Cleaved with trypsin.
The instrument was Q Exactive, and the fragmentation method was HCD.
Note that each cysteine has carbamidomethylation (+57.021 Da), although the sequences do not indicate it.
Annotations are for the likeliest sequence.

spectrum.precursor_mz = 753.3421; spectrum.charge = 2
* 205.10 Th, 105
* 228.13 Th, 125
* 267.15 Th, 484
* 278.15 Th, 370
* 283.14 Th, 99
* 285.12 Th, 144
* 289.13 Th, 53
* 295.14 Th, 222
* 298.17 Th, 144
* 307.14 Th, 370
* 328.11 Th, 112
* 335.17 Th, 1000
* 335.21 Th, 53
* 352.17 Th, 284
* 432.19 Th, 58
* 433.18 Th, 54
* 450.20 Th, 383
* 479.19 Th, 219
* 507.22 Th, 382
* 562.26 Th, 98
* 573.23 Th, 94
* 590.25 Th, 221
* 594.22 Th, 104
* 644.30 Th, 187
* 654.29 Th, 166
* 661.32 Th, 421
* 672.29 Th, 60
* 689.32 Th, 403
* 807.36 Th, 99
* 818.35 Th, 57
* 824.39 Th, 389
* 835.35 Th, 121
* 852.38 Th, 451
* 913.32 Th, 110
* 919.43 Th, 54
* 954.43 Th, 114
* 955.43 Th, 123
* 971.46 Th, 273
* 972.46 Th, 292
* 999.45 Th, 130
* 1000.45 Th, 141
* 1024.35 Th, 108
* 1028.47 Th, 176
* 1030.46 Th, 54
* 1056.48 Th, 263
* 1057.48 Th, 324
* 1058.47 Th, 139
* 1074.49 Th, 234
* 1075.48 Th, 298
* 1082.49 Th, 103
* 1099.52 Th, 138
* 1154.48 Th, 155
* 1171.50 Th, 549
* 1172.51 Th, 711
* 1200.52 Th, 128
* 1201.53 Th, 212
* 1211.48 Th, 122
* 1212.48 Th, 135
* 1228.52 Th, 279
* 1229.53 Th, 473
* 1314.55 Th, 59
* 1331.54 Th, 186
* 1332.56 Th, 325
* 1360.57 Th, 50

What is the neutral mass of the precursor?
1504.670 Da, from (m/z − 1.00728) × 2.

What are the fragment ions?
205.10  FG internal
278.15  y2
335.17  y3
432.19  y4-H2O
433.18  y4-NH3
450.20  y4
507.22  y5
573.23  b4-NH3
590.25  b4
654.29  y6
661.32  a5
672.29  b5-NH3
689.32  b5
824.39  a6
835.35  b6-NH3
852.38  b6
971.46  a7
972.46  a7 iso1
999.45  b7
1000.45  b7 iso1
1028.47  a8
1056.48  b8
1057.48  b8 iso1
1171.50  b9
1172.51  b9 iso1
1200.52  a10
1211.48  b10-NH3
1212.48  b10-NH3 iso1
1228.52  b10
1331.54  y11-H2O

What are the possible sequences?
RWSCVYFGN(+0.98)GMK (0.99)

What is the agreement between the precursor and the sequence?
Expected m/z 753.3368; deviation +7.0 ppm.

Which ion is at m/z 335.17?
For m/z 335.17, the assignment is y3: the last 3 residues (GMK), charge 1+.

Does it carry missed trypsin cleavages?
Yes; the enzyme missed 1, after R1.